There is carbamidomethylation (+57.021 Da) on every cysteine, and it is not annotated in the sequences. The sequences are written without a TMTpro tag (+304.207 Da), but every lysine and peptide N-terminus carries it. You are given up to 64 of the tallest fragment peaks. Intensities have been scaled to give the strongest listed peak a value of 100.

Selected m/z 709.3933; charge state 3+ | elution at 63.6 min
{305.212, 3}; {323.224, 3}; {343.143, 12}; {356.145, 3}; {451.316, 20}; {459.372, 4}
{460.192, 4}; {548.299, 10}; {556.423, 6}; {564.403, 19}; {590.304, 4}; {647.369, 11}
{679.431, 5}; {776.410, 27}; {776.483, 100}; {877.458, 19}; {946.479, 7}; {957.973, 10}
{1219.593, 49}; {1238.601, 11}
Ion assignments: 451.32: y1+, 564.40: y2+, 679.43: y3+, 776.48: y4+, 548.30: b2+, 647.37: b3+, 776.41: b4+, 877.46: b5+, 1219.59: b8-H2O+, 305.21: intact tag
Likeliest peptide: QDVETCLSIPDIK 0.99
Theoretical neutral mass: 2125.1586 Da
Explained intensity: 80%
Cleavages seen: 8 of 12
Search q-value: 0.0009
Protein's organism: Homo sapiens
Measured neutral mass: 2125.158 Da
Stretches of unproven order: Q1-D2, C6-I9

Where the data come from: The sample was sourced from Homo sapiens. Experimental condition: run type: fraction series; extract: whole proteome (no phospho-enrichment); tmt channels: vehicle (DMSO) or ALK inhibitor (AL1), monoculture or coculture with fibroblasts, 4 replicates each; fraction: 12. The peptides result from digestion with trypsin. The measurements were made on Q Exactive.